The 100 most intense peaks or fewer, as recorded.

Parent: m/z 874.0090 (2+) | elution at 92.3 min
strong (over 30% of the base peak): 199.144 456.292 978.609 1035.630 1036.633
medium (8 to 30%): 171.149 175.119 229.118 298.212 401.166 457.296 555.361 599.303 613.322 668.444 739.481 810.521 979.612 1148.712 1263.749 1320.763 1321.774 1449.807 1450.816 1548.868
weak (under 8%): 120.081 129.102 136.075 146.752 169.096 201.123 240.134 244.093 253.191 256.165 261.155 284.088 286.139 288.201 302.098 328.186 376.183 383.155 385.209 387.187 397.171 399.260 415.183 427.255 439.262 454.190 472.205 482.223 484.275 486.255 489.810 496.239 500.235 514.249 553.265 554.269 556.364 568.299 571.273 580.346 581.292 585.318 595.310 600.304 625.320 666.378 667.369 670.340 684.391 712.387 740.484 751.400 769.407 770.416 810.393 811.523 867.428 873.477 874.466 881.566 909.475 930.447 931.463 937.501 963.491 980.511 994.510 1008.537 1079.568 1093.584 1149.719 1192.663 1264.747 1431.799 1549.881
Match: VVVEGDLGPAAALVPALR 0.99
Elemental formula: C79H135N21O23
Calculated monoisotopic mass: 1746.0040 Da
Backbone bonds with an ion: 14 of 17
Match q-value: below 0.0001
Fragment ions:
1035.630	y11
978.609	y10
456.292	y4
199.144	b2
1036.633	y11 iso1
1320.763	y14
979.612	y10 iso1
1148.712	y12
1449.807	y15
739.481	y7
171.149	a2
401.166	internal VEGD
599.303	b6
298.212	b3
555.361	y5
810.521	y8
229.118	internal VE
668.444	y6
1321.774	y14 iso1
1263.749	y13
1450.816	y15 iso1
1548.868	y16
175.119	y1
457.296	y4 iso1
1149.719	y12 iso1
769.407	b8
427.255	b4
328.186	internal VVE
302.098	internal EGD
712.387	b7
286.139	internal VEG
201.123	internal VE-CO
385.209	internal VVEG
489.810	y10(2+)
740.484	y7 iso1
1264.747	y13 iso1
1549.881	y16 iso1
439.262	y4-NH3
484.275	b5
1079.568	b12
684.391	a7
415.183	internal EGDL
581.292	b6-H2O
751.400	b8-H2O
284.088	internal EGD-H2O
1008.537	b11
600.304	b6 iso1
556.364	y5 iso1
811.523	y8 iso1
169.096	internal PA
1192.663	b13
399.260	a4
937.501	b10
1431.799	y15-H2O
288.201	y2
240.134	internal PAA
770.416	b8 iso1
256.165	internal AAL

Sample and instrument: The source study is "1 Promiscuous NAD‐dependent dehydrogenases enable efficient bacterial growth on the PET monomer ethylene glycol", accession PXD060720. Sample: Paracoccus denitrificans SD1. Digestion of the proteins employed trypsin. The instrument in this experiment was Orbitrap Exploris 480; ions were fragmented by HCD.